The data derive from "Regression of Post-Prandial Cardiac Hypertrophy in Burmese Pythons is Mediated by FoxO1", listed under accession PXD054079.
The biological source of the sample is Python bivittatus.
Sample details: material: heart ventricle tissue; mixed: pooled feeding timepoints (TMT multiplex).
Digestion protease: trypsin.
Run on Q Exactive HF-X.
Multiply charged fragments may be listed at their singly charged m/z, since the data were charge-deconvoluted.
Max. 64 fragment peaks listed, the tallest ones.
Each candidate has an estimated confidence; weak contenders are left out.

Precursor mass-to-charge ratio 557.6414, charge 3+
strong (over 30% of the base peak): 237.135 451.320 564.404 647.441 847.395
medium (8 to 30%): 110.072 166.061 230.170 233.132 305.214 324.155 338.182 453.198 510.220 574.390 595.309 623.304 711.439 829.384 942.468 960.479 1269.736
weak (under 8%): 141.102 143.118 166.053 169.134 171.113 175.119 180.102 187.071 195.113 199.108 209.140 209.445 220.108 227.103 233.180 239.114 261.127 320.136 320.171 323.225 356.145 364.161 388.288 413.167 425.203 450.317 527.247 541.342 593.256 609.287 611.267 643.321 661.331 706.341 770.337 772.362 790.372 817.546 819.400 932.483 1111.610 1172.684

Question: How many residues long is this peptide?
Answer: Residues: 12.

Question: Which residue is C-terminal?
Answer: K, lysine.

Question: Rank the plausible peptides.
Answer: VHTPPEEGLM(+15.99)LK(+304.21)
P(correct): 0.99

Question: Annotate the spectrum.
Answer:
m/z 110.072: Imm-H
m/z 143.118: int(GL-28)
m/z 171.113: int(GL)
m/z 187.071: int(EG)
m/z 195.113: int(PP)
m/z 199.108: int(TP)
m/z 209.140: a2
m/z 227.103: int(PE)
m/z 233.132: int(LM(+15.99)-28)
m/z 237.135: b2
m/z 239.114: int(HT)
m/z 261.127: int(LM(+15.99))
m/z 305.214: whole tag
m/z 320.171: b3-18
m/z 324.155: int(PPE)
m/z 338.182: b3
m/z 356.145: int(PEE)
m/z 413.167: int(PEEG)
m/z 425.203: int(TPPE)
m/z 451.320: y1
m/z 453.198: int(PPEE)
m/z 510.220: int(PPEEG)
m/z 564.404: y2
m/z 623.304: int(PPEEGL)
m/z 643.321: b6-18
m/z 647.441: y3-64
m/z 661.331: b6
m/z 711.439: y3
m/z 772.362: b7-18
m/z 790.372: b7
m/z 817.546: y5-64
m/z 819.400: a8
m/z 829.384: b8-18
m/z 847.395: b8
m/z 932.483: a9
m/z 942.468: b9-18
m/z 960.479: b9
m/z 1172.684: y8-64
m/z 1269.736: y9-64

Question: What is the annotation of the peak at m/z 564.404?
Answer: The peak at m/z 564.404 belongs to y2, i.e. the last 2 residues (LK), charge 1+.

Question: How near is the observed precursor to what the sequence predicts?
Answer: Error -0.6 ppm vs. calculated m/z 557.6417.